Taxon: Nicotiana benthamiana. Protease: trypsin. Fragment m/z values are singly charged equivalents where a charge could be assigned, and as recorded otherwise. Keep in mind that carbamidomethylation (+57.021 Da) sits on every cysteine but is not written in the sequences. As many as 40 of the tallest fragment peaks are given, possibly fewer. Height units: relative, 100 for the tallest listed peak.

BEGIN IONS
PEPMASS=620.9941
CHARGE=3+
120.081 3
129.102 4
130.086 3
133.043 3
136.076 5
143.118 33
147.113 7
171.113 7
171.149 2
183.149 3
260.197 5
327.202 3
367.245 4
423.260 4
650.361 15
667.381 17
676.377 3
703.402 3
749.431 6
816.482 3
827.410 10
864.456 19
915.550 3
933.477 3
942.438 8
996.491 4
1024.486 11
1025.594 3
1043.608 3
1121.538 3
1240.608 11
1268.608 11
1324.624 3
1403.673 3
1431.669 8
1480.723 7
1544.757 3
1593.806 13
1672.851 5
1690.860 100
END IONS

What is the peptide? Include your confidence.
GLPIRPGEVDCPFYLK
Assignment confidence: very strong, 99%

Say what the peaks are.
147.113 y1 | 260.197 y2 | 423.260 y3 | 667.381 y5 | 827.410 y6 | 942.438 y7 | 1324.624 y11 | 1480.723 y12 | 1593.806 y13 | 1690.860 y14 | 171.113 b2 | 129.102 y1-H2O | 130.086 y1-NH3 | 1024.486 y8-NH3 | 1672.851 y14-H2O | 143.118 a2 | 367.245 int PIR | 650.361 int PIRPGE | 120.081 immonium F | 133.043 immonium C(cam) | 136.076 immonium Y

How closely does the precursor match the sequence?
The calculated m/z equals 620.9941; accordingly, the error equals 0.0 ppm.